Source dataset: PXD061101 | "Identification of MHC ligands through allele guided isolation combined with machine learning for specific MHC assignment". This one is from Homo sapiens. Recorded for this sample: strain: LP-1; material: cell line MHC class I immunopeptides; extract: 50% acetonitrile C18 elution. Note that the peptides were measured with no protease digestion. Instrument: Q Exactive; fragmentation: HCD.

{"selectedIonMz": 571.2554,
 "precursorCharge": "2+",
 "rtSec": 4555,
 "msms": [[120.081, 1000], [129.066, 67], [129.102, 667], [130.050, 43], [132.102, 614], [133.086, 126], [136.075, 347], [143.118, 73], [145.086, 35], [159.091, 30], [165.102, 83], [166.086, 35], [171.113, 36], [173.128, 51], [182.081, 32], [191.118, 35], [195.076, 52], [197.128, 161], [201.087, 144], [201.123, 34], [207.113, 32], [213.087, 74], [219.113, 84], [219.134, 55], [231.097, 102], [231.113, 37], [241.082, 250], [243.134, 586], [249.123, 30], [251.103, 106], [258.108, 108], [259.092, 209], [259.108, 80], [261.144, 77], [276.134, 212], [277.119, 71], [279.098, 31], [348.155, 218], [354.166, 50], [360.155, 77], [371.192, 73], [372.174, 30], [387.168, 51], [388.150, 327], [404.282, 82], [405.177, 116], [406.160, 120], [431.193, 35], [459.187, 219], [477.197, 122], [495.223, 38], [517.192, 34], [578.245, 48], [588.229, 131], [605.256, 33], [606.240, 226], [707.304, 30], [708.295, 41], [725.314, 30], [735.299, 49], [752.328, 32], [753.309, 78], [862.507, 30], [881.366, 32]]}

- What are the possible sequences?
  - EEFAEFQEL (almost certain, 99%)

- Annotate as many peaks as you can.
  120.081 → imm(F)
132.102 → y1+
243.134 → y2-H2O+
388.150 → b3-H2O+
241.082 → b2-H2O+
606.240 → b5+
459.187 → b4-H2O+
348.155 → internal EFA
276.134 → internal FQ
259.092 → b2+
201.087 → internal AE
588.229 → b5-H2O+
477.197 → b4+
406.160 → b3+
405.177 → internal EFQ
258.108 → internal QE
231.097 → a2+
219.113 → internal FA
259.108 → internal EF-H2O
753.309 → b6+
261.144 → y2+
371.192 → y3-H2O+
277.119 → internal EF
387.168 → internal EFQ-H2O
735.299 → b6-H2O+
578.245 → a5+
495.223 → internal FAEF
191.118 → internal FA-CO
881.366 → b7+
372.174 → y3-NH3+
249.123 → internal EF-CO
725.314 → a6+